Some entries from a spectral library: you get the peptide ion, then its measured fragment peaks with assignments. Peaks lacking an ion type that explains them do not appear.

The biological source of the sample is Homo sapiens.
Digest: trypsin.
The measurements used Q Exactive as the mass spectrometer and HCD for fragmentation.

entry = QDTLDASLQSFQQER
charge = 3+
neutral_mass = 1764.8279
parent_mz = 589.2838
# m/e,INTENSITY,Annotation
158.092,7,y1-NH3
159.077,7,internal-AS
173.129,29,internal-SL-CO
175.119,45,y1
187.072,6,internal-DA
187.144,12,internal-TL-CO
201.124,17,internal-SL
215.139,14,internal-TL
216.098,11,a2
217.082,7,internal-DT
226.083,7,b2-H2O
242.149,11,internal-LQ
244.093,13,b2
304.161,11,y2
327.129,8,b3-H2O
328.116,6,b3-NH3
330.166,7,internal-DTL
345.140,8,b3
415.191,7,y3-NH3
432.221,27,y3
441.200,8,b4-NH3
452.717,12,y7-H2O^2
542.269,6,y4-H2O
543.253,12,y4-NH3
555.241,13,b5-H2O
556.225,11,b5-NH3
560.280,37,y4
573.246,9,b5
626.279,10,b6-H2O
707.347,38,y5
713.310,28,b7-H2O
731.319,12,b7
777.361,6,y6-NH3
794.379,100,y6
904.422,13,y7-H2O
905.413,31,y7-NH3
922.440,43,y7
//
Confidence in the match: near certain

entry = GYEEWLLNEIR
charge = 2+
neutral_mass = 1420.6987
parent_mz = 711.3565
# m/e,INTENSITY,Annotation
102.055,11,imm E
136.076,53,imm Y
158.093,3,y1-NH3
159.092,20,imm W
175.119,29,y1
193.097,100,a2
199.180,5,internal-LL-CO
215.139,10,internal-EI-CO
221.092,52,b2
227.175,4,internal-LL
231.098,4,internal-EE-CO
241.082,10,internal-EE-H2O
243.134,24,internal-EI
259.092,18,internal-EE
271.175,4,y2-NH3
272.176,7,internal-WL-CO
288.135,3,internal-EW-CO
288.203,33,y2
293.113,5,internal-YE
298.120,3,internal-EW-H2O
300.171,4,internal-WL
316.128,3,internal-EW
350.134,15,b3
357.178,5,internal-LNE
417.247,9,y3
422.156,4,internal-YEE
427.160,7,internal-EEW-H2O
445.170,5,internal-EEW
451.182,3,a4
479.177,5,b4
514.265,6,y4-NH3
531.289,37,y4
627.346,4,y5-NH3
637.260,4,a5
644.372,66,y5
665.251,5,b5
740.429,3,y6-NH3
757.456,68,y6
943.536,50,y7
1054.572,3,y8-H2O
1072.578,30,y8
1183.607,5,y9-H2O
1201.622,17,y9
//
Confidence in the match: near certain